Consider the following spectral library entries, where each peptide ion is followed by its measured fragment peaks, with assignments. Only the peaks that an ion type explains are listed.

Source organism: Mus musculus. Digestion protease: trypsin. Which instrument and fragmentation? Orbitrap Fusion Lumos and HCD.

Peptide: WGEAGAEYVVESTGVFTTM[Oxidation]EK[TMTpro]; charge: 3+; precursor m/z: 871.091
120.08=44 [immonium F];
136.08=10 [immonium Y];
157.10=7 [GV internal];
159.09=29 [immonium W];
229.12=9 [VE internal];
231.11=10 [FT-18 internal];
244.11=11 [b2];
249.09=8 [TM[Oxidation] internal];
249.12=7 [FT internal];
258.11=12 [GEA internal];
305.21=14 [tag ion];
329.15=7 [EAGA internal];
332.20=11 [y3-64^2];
364.20=15 [y3^2];
373.15=13 [b3];
382.73=9 [y4-64^2];
414.73=12 [y4^2];
444.19=7 [b4];
451.32=100 [y1];
562.35=17 [y2-18];
572.25=9 [b6];
580.36=91 [y2];
663.40=31 [y3-64];
701.29=10 [b7];
727.40=30 [y3];
764.45=24 [y4-64];
828.45=22 [y4];
864.35=20 [b8];
865.50=29 [y5-64];
929.50=17 [y5];
945.41=8 [b9-18];
963.42=29 [b9];
1012.57=21 [y6-64];
1062.49=14 [b10];
1076.56=16 [y6];
1191.53=6 [b11]
Match confidence: 99%

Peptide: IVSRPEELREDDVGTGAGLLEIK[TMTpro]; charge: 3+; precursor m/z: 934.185
185.16=27 [a2];
213.16=18 [b2];
244.14=9 [SR internal];
305.22=16 [tag ion];
451.32=55 [y1];
456.29=26 [b4];
564.40=26 [y2];
662.85=49 [b11^2];
682.39=16 [b6];
693.45=18 [y3];
720.36=100 [b12^2];
806.53=17 [y4];
811.43=31 [b7];
928.18=33 [precursor-18^3];
941.47=19 [b18^2];
976.64=9 [y6];
995.56=10 [y16^2];
998.01=15 [b19^2];
1054.55=11 [b20^2];
1119.08=57 [b21^2];
1173.13=21 [y19^2];
1175.62=19 [b22^2];
1324.68=18 [b11];
1361.82=14 [y11];
1422.68=21 [b12-17];
1439.71=18 [b12]
Match confidence: 99%